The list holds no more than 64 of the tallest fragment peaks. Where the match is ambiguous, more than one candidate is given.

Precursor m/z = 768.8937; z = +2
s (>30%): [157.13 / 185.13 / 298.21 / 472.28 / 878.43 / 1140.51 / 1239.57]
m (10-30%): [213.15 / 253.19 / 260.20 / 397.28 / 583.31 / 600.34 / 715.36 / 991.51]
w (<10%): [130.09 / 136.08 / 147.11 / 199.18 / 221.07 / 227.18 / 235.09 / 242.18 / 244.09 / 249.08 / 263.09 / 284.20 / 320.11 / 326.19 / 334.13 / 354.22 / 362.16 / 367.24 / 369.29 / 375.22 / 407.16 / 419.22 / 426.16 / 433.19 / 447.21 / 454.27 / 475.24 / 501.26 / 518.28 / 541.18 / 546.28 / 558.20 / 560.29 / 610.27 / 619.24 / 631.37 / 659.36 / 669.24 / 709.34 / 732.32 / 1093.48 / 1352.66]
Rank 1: ALLVC[Methylthio]LYDQPDLK
Estimated probability: 0.99
Backbone bonds with an ion: 11 of 12
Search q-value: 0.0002
Source protein: Venom allergen/ancylostoma secreted protein-like 1 isoform 3 (G4XWW5)
Residues: 182-194
Stretches of unproven order: A1-L2
Assignments: 130.09 is y1-NH3 | 136.08 is imm Y | 147.11 is y1 | 157.13 is a2 | 199.18 is internal LL-CO | 227.18 is internal LL | 235.09 is internal C[Methylthio]L-CO | 244.09 is internal DQ | 260.20 is y2 | 263.09 is internal C[Methylthio]L | 298.21 is b3 | 362.16 is internal LVC[Methylthio] | 369.29 is a4 | 375.22 is y3 | 397.28 is b4 | 407.16 is internal YDQ | 454.27 is y4-H2O | 472.28 is y4 | 475.24 is internal LLVC[Methylthio] | 518.28 is a5 | 546.28 is b5 | 583.31 is y5-NH3 | 600.34 is y5 | 631.37 is a6 | 659.36 is b6 | 715.36 is y6 | 878.43 is y7 | 991.51 is y8 | 1140.51 is y9 | 1239.57 is y10 | 1352.66 is y11

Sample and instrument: The biological material was derived from Heligmosomoides polygyrus bakeri. Conditions of this sample: material: excretory-secretory products; time: L4 stage (6 days post infection). Protein digestion was performed with trypsin. The measurements were made on LTQ Orbitrap Elite.